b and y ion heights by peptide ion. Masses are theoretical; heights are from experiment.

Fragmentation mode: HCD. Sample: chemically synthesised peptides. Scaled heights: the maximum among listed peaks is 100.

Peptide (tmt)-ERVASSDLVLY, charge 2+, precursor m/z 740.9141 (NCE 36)
182.0812=5 (y1)
295.1652=6 (y2)
487.7589=100 (b7^2)
515.3139=1 (b2)
544.3009=38 (b8^2)
593.8351=22 (b9^2)
650.3771=3 (b10^2)
974.5104=52 (b7)
1087.5945=29 (b8)
1186.6630=15 (b9)

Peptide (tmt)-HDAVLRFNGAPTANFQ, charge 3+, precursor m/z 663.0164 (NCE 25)
147.0764=45 (y1)
294.1448=25 (y2)
367.2291=1 (b1)
408.1878=2 (y3)
461.2770=2 (b6^2)
479.2249=1 (y4)
482.2561=3 (b2)
591.8327=4 (b8^2)
620.3434=5 (b9^2)
655.8620=84 (b10^2)
677.3253=7 (y6)
704.3884=2 (b11^2)
754.9122=27 (b12^2)
765.4457=3 (b5)
790.4308=36 (b13^2)
847.4522=100 (b14^2)
920.9865=44 (b15^2)

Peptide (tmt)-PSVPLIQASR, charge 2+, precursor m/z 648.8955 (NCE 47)
175.1190=100 (y1)
262.1510=9 (y2)
327.2230=2 (b1)
333.1881=8 (y3)
414.2550=51 (b2)
461.2467=6 (y4)
513.3234=56 (b3)
574.3307=3 (y5)
610.3762=6 (b4)
687.4148=1 (y6)
723.4603=18 (b5)
784.4676=10 (y7)
836.5443=2 (b6)
883.5359=2 (y8)
970.5680=2 (y9)
1122.6720=2 (b9)

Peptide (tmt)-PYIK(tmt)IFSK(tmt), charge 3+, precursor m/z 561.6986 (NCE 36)
327.2230=3 (b1)
376.2757=42 (y1)
463.3078=65 (y2)
480.8178=81 (b4^2)
490.2863=37 (b2)
537.3598=64 (b5^2)
540.8627=59 (y5^2)
597.4047=63 (y6^2)
603.3704=35 (b3)
610.3762=100 (y3)
610.8940=46 (b6^2)
654.4100=23 (b7^2)
678.9364=39 (y7^2)
723.4603=67 (y4)
960.6282=6 (b4)
1073.7123=4 (b5)
1080.7181=16 (y5)
1193.8022=5 (y6)
1356.8655=6 (y7)

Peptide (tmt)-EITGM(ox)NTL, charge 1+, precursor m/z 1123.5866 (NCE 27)
359.2128=62 (b1)
472.2969=100 (b2)
494.2279=2 (y4)
551.2494=3 (y5)
573.3445=86 (b3)
630.3660=41 (b4)
652.2971=10 (y6)
765.3811=15 (y7)
777.4014=37 (b5)
891.4443=38 (b6)
992.4920=51 (b7)

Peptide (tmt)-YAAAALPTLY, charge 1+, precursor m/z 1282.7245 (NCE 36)
295.1652=2 (y2)
393.2336=21 (b1)
464.2707=30 (b2)
493.2657=2 (y4)
535.3077=51 (b3)
606.3448=100 (b4)
677.3820=88 (b5)
790.4661=15 (b6)